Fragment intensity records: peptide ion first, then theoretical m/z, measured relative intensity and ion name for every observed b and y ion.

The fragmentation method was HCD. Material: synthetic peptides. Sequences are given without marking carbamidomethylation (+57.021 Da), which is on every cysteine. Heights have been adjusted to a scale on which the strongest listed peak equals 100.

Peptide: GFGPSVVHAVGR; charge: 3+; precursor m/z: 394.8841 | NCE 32
175.119	12 = y1
205.097	26 = b2
232.140	10 = y2
262.119	4 = b3
270.156	42 = y5^2
319.690	17 = y6^2
331.209	20 = y3
369.224	8 = y7^2
402.246	68 = y4
412.741	22 = y8^2
461.267	14 = y9^2
476.256	1 = b10^2
489.778	21 = y10^2
539.305	100 = y5
638.373	69 = y6
737.442	20 = y7
824.474	33 = y8

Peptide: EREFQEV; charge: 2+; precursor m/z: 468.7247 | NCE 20
118.086	62 = y1
247.129	26 = y2
281.635	1 = b4^2
286.151	6 = b2
345.664	23 = b5^2
375.187	4 = y3
404.203	1 = y6^2
410.185	59 = b6^2
415.194	5 = b3
522.256	1 = y4
562.262	23 = b4
651.298	1 = y5
690.321	100 = b5
807.400	1 = y6
819.363	98 = b6

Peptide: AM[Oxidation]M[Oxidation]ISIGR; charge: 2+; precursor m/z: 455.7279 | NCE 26
175.119	4 = y1
219.080	39 = b2
232.140	15 = y2
345.224	10 = y3
346.692	8 = y6^2
366.115	25 = b3
420.209	46 = y7^2
432.257	63 = y4
479.199	7 = b4
545.341	45 = y5
566.231	2 = b5
692.376	100 = y6
839.411	1 = y7

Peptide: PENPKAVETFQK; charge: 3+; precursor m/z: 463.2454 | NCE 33
147.113	64 = y1
227.103	82 = b2
262.147	2 = y4^2
275.171	31 = y2
283.650	24 = b5^2
319.169	35 = b6^2
341.146	100 = b3
422.240	32 = y3
433.224	11 = b8^2
438.198	16 = b4
475.769	17 = y8^2
483.748	18 = b9^2
523.287	57 = y4
524.295	69 = y9^2
557.282	4 = b10^2
566.293	17 = b5
581.317	26 = y10^2
637.330	33 = b6
645.838	36 = y11^2
652.330	74 = y5
751.398	50 = y6
822.436	71 = y7
865.441	7 = b8
950.531	9 = y8
966.489	12 = b9
1047.583	8 = y9
1113.557	5 = b10

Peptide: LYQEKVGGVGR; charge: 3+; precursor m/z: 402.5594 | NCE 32
175.119	16 = y1
232.140	8 = y2
272.664	1 = y6^2
277.155	4 = b2
331.209	4 = y3
336.711	9 = y7^2
388.230	12 = y4
401.233	3 = y8^2
405.213	1 = b3
445.252	100 = y5
465.262	5 = y9^2
534.256	1 = b4
544.320	65 = y6
546.793	17 = y10^2
672.415	32 = y7
801.458	24 = y8
929.516	1 = y9

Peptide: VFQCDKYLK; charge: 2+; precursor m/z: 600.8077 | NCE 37
147.113	89 = y1
247.144	46 = b2
260.197	38 = y2
375.203	11 = b3
413.710	6 = y6^2
423.260	41 = y3
477.739	7 = y7^2
535.233	3 = b4
551.273	25 = y8^2
551.355	42 = y4
650.260	20 = b5
666.382	28 = y5
778.355	3 = b6
826.413	100 = y6
941.419	13 = b7
954.471	44 = y7
1101.540	21 = y8

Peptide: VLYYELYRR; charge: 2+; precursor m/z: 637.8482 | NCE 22
175.119	100 = y1
213.160	51 = b2
304.187	11 = y4^2
376.223	25 = b3
450.240	17 = y6^2
531.772	56 = y7^2
588.314	14 = y8^2
607.367	32 = y4
668.329	18 = b5
736.410	14 = y5
899.473	13 = y6
1100.578	64 = b8

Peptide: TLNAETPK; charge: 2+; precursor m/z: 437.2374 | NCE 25
147.113	4 = y1
215.139	37 = b2
244.166	21 = y2
329.182	3 = b3
330.172	2 = y6^2
345.213	8 = y3
386.714	3 = y7^2
474.256	13 = y4
545.293	15 = y5
659.336	100 = y6
772.420	4 = y7